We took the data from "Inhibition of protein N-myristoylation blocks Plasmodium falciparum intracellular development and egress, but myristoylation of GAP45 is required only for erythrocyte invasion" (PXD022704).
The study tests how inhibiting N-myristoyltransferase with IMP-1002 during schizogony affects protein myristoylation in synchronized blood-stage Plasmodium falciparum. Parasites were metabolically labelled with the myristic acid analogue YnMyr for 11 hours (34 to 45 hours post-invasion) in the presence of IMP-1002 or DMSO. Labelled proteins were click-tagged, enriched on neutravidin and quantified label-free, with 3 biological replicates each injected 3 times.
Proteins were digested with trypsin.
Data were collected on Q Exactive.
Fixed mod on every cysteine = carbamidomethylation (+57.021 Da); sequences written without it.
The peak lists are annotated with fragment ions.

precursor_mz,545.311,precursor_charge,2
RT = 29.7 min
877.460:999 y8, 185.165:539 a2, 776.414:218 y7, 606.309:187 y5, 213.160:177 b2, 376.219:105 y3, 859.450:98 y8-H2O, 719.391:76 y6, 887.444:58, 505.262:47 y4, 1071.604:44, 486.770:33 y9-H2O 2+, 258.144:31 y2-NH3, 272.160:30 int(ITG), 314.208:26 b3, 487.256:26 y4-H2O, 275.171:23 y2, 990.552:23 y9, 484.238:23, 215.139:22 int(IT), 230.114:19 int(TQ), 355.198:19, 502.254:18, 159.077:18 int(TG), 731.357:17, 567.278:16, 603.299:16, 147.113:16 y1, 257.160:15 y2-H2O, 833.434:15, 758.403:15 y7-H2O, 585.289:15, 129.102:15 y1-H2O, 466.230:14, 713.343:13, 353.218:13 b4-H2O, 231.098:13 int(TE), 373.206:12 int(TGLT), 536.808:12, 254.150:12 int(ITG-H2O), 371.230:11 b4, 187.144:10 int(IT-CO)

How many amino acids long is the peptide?
Peptide length = 10 residues.

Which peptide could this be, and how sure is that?
VITGLTETQK (0.99)